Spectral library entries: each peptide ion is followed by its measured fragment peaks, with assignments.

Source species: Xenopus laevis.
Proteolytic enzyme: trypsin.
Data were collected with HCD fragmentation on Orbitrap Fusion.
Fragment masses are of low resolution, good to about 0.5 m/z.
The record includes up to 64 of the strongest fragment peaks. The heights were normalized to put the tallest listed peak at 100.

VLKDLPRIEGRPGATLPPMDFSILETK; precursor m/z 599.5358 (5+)
120.21	7	?
129.03	11	y1-H2O
130.08	3	?
173.13	3	?
185.05	10	a2
199.16	3	?
201.13	3	?
213.17	4	b2
230.16	2	?
235.06	5	?
243.09	3	?
248.07	9	y2
331.99	2	?
344.07	4	?
350.08	2	?
359.11	6	y3-H2O
377.12	4	y3
397.14	1	?
441.12	9	?
442.15	3	?
456.23	2	b4
490.14	13	y4
491.16	2	y4 iso1
496.64	3	?
502.27	5	?
535.33	14	b15+++
558.40	6	?
563.79	17	?
567.21	4	?
573.20	100	b16+++
603.22	6	y5
605.43	6	?
688.90	7	?
690.22	14	y6
696.51	5	?
719.89	5	?
739.01	9	?
753.00	19	?
753.82	6	?
793.60	3	?
794.43	3	?
802.13	6	?
802.94	9	b15++ or y22-H2O+++
837.23	9	y7
845.16	11	?
859.13	28	b16++ or y16++
859.88	9	?
909.04	4	?
952.37	9	y8
953.48	4	y8 iso1
970.42	3	?
973.16	10	?
974.21	4	?
1029.72	3	?
1079.27	8	b20++
1080.15	5	?
1083.43	3	y9
1090.61	2	?
1095.49	2	?
1106.21	2	?
1244.31	1	?
1412.61	1	?
Conf.: 99%

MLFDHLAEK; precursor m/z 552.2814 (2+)
129.10	72	y1-H2O
130.05	44	?
136.10	25	?
147.04	35	y1
175.04	27	?
185.12	26	?
201.12	34	?
217.14	100	a2
226.16	14	?
229.06	14	?
245.13	19	b2
258.10	13	y2-H2O
301.04	10	?
303.13	11	?
340.11	11	?
347.16	11	y3
383.21	10	?
392.10	10	b3
400.17	17	?
407.11	16	?
430.30	18	y7++
460.23	14	y4
474.27	26	?
487.25	22	?
563.14	16	?
585.09	18	?
597.17	22	y5
627.23	12	?
637.59	10	?
649.12	12	?
670.21	13	?
673.19	31	?
690.31	11	?
705.99	15	?
713.15	22	?
722.47	13	?
747.23	14	?
771.77	21	?
795.26	13	?
801.26	21	?
828.33	12	b7
842.24	11	y7-NH3
859.34	42	y7
860.30	34	?
875.44	10	?
954.36	5	y8-H2O
956.31	5	?
957.30	6	b8
958.50	6	?
972.38	14	y8
973.40	10	y8 iso1
1005.43	6	?
1007.39	3	?
1013.56	3	?
1023.36	3	?
1029.41	3	?
1069.43	3	?
1104.53	2	?
1105.33	2	?
1107.44	2	?
1111.58	3	?
1112.40	1	?
Conf.: 99%

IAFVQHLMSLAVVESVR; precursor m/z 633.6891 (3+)
129.08	19	?
135.94	41	?
157.05	48	a2 or y1-H2O
171.10	22	?
175.08	22	y1
185.03	54	b2
206.99	42	?
217.07	15	?
219.11	19	?
249.15	12	?
251.06	13	?
288.06	14	?
315.18	21	?
332.13	11	b3
361.12	25	y3
362.15	17	?
364.11	16	?
375.20	18	?
470.84	8	b8++
475.59	10	?
478.67	11	?
484.14	11	?
490.19	61	y4
491.15	9	y4 iso1
505.19	17	b9-H2O++
583.13	14	?
584.18	15	?
585.03	13	?
589.22	100	y5
590.15	27	y5 iso1
625.39	21	?
688.26	66	y6
689.37	40	?
696.33	31	b6
720.25	12	?
725.93	11	y13-H2O++
726.75	20	?
759.33	61	y7
760.41	19	y7 iso1
791.02	9	?
840.46	18	?
857.85	27	y15++
858.74	15	?
872.40	18	y8
893.61	24	y16++
894.72	23	?
939.49	6	?
940.58	14	?
959.39	44	y9
960.35	18	y9 iso1
969.31	8	?
974.69	6	?
1009.45	30	b9-H2O
1010.35	14	b9-H2O iso1
1027.37	25	b9
1090.44	51	y10
1091.41	30	y10 iso1
1092.35	11	?
1203.62	38	y11
1204.64	25	y11 iso1
1205.60	7	?
1211.55	14	b11
1212.56	8	b11 iso1
1340.67	19	y12
Conf.: 99%

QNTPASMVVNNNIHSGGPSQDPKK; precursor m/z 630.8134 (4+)
129.04	76	y1-H2O
130.11	39	?
136.04	43	?
147.14	50	y1
171.08	35	?
185.97	28	?
207.16	16	?
226.09	52	?
243.06	24	b2
244.02	19	?
246.12	16	?
258.04	21	y2-NH3
331.18	14	?
338.02	14	?
343.08	42	?
344.16	32	?
372.16	94	y3
373.20	20	y3 iso1
406.45	28	?
428.73	30	y8++
437.58	29	?
459.29	24	?
487.18	33	y4
488.35	29	?
560.05	59	?
564.15	46	?
581.11	57	?
582.13	31	?
598.32	43	?
599.28	33	?
614.14	96	?
621.02	43	?
622.60	61	?
730.32	59	b7
731.13	39	?
739.98	44	y14++
775.62	38	?
788.26	46	?
796.89	100	y15++
812.26	37	?
837.90	35	?
846.37	91	y16++
847.41	44	?
861.08	34	?
895.92	36	y17++
901.64	19	?
909.11	24	?
913.16	37	y9
925.74	20	?
938.33	16	?
983.03	14	?
1000.41	26	y10
1001.43	18	y10 iso1
1004.76	12	y19++
1063.39	12	?
1074.44	12	?
1081.77	12	?
1108.36	12	?
1137.46	44	y11
1138.63	27	y11 iso1
1139.50	13	?
1205.31	13	?
1221.43	26	?
1320.54	30	?
Conf.: 99%

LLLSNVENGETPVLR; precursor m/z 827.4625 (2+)
129.13	39	?
136.05	17	?
185.14	23	?
186.01	19	?
187.04	25	?
199.13	56	a2
200.09	15	?
201.04	18	?
202.09	20	?
227.24	75	b2
244.07	15	?
284.11	17	?
301.12	14	?
315.20	17	?
340.13	13	b3
341.18	13	?
360.20	14	?
372.16	15	?
414.19	14	?
484.23	40	y4
485.11	19	?
509.32	12	?
524.21	13	b5-NH3
541.33	15	b5
559.20	41	?
585.29	33	y5
586.20	19	?
623.23	12	b6-NH3
640.10	14	?
646.24	14	?
673.27	12	?
714.49	18	y13++ or y6
743.35	36	?
755.52	12	?
771.32	32	y7
772.38	16	y7 iso1
775.48	12	?
821.97	32	?
869.65	31	?
885.38	59	y8
886.41	24	y8 iso1
919.25	12	?
975.55	15	?
976.50	17	?
986.20	13	?
997.43	14	y9-NH3
998.34	13	?
1007.46	18	?
1014.38	100	y9
1015.31	62	y9 iso1
1016.31	20	?
1031.83	19	?
1099.23	28	?
1113.52	36	y10
1114.45	15	y10 iso1
1126.35	13	?
1134.86	13	?
1227.49	36	y11
1228.48	16	y11 iso1
1229.67	20	?
1314.49	45	y12
1315.54	41	y12 iso1
1316.51	20	?
1427.62	18	y13
Conf.: 99%